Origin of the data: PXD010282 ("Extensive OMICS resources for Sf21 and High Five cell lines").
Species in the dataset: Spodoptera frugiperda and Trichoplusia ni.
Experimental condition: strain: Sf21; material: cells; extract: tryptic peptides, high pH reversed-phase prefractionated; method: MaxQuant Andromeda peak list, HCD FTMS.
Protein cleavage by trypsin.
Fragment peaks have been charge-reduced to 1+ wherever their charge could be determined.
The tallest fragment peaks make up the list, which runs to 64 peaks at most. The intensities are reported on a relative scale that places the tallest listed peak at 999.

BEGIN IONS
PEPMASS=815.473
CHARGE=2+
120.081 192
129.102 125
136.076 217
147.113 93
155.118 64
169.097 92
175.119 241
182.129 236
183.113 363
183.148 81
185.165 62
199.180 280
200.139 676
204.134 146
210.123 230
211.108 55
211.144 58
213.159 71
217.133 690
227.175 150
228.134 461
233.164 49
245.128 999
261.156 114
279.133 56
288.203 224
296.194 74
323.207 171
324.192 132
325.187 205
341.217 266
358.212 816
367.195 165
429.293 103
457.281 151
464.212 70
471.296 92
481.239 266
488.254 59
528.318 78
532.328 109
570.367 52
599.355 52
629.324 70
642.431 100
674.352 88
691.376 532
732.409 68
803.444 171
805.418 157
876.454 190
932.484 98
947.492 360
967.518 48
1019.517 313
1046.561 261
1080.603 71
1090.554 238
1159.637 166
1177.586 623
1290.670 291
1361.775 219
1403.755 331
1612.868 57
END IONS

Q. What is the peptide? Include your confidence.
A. LLPFLVAANPINYGK
Confidence: firm

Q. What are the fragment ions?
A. {"120.081": "imm(F)", "129.102": "y1-H2O", "136.076": "imm(Y)", "147.113": "y1", "199.180": "a2", "204.134": "y2", "227.175": "b2", "325.187": "int NPI", "358.212": "int LPF", "367.195": "y3", "457.281": "int PFLV", "464.212": "y4-NH3", "471.296": "b4", "481.239": "y4", "528.318": "int PFLVA", "599.355": "int PFLVAA", "674.352": "y6-NH3", "691.376": "y6", "805.418": "y7", "876.454": "y8", "947.492": "y9", "1046.561": "y10", "1159.637": "y11", "1403.755": "y13"}

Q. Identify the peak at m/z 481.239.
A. m/z 481.239 is labelled y4, which refers to the last 4 residues (NYGK), charge 1+.

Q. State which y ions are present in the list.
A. y1, y2, y3, y4, y6, y7, y8, y9, y10, y11 and y13.

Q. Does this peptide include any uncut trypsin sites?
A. No.